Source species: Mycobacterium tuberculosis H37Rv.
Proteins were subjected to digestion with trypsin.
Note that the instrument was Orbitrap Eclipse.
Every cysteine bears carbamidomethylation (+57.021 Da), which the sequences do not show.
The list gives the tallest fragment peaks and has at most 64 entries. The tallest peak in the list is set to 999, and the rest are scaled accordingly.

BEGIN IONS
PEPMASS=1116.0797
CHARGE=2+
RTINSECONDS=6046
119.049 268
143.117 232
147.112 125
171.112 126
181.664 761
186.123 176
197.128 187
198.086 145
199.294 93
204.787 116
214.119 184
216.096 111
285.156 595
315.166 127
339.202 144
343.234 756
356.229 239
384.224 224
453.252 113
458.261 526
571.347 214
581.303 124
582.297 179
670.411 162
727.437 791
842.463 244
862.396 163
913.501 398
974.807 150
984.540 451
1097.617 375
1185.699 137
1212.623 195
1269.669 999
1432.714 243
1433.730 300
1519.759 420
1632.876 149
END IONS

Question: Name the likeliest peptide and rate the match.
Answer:
#1 GLNVNTLSYGDLAADGVIDPVK	99%

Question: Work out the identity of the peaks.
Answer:
mz,ion
143.117,a2+
147.112,y1+
171.112,b2+
186.123,internal-NV-CO
197.128,internal-PV
198.086,internal-NT-H2O
214.119,internal-NV
216.096,internal-NT
285.156,b3+
315.166,internal-VNT
343.234,y3+
356.229,a4+
384.224,b4+
458.261,y4+
571.347,y5+
581.303,b6-H2O+
582.297,b6-NH3+
670.411,y6+
727.437,y7+
842.463,y8+
913.501,y9+
984.540,y10+
1097.617,y11+
1269.669,y13+
1432.714,y14+
1519.759,y15+
1632.876,y16+

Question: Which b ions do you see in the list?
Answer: b2, b3 and b4.

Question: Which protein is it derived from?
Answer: Chaperonin GroEL 1 (groEL1, P9WPE9), residues 477 to 498.